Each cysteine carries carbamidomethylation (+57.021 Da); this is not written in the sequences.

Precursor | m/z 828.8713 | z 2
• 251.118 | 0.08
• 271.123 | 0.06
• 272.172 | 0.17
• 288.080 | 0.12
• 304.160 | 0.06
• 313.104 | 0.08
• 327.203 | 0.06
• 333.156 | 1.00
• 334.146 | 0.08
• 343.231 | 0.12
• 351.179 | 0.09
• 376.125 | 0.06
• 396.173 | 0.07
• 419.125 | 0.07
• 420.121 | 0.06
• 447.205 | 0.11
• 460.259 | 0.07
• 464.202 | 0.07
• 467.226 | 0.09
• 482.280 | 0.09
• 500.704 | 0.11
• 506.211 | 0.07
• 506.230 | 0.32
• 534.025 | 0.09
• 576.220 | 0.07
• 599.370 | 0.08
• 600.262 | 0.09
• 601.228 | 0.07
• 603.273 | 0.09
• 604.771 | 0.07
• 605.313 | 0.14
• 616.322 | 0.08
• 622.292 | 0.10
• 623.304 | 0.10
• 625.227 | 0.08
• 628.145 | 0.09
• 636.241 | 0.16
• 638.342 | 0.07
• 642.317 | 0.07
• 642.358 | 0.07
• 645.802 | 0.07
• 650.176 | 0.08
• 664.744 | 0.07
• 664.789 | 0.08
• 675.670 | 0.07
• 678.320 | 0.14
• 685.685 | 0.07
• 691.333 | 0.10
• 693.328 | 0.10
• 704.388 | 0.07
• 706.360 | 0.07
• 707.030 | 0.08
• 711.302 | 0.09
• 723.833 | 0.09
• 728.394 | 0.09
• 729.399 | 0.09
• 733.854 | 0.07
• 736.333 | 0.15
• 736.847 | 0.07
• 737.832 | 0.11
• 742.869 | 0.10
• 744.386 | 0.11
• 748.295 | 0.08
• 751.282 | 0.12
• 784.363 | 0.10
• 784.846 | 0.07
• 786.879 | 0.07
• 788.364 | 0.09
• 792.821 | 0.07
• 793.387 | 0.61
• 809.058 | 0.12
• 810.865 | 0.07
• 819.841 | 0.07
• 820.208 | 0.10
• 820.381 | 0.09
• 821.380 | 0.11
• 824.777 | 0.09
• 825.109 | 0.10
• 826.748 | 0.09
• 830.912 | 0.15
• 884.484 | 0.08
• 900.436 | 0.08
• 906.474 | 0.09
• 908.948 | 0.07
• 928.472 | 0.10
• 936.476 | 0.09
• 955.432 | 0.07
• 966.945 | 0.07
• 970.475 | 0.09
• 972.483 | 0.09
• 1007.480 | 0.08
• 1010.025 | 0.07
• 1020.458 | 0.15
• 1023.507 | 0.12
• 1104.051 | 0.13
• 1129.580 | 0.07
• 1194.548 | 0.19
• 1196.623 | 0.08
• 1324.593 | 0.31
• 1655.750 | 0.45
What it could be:
1. NAFMN(deam)GDISTVM(ox)SPR (95%)
Mods: deamidation on N5 and oxidation on M12 | Formula: C68H109N19O25S2 | Mass error: -0.2 ppm | Bond coverage: 10 of 14 | Taxon: Caulobacter vibrioides | Precursor neutral mass: 1655.728 Da
Peak annotations: 272.172: y2, 506.230: y4, 605.313: y5, 706.360: y6, 793.387: y7, 906.474: y8, 1324.593: y12, 736.333: y13 2+, 333.156: b3, 464.202: b4, 636.241: b6, 751.282: b7, 642.358: y6-CH4SO, 334.146: VM(ox)S internal, 419.125: MN(deam)GD internal

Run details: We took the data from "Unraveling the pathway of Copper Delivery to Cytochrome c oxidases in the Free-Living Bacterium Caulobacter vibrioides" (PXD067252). The sample analysed here came from Caulobacter vibrioides NA1000. Sample conditions: strain: NA1000; material: whole cells. The peptides come from proteins digested with trypsin. Data were collected on timsTOF Pro.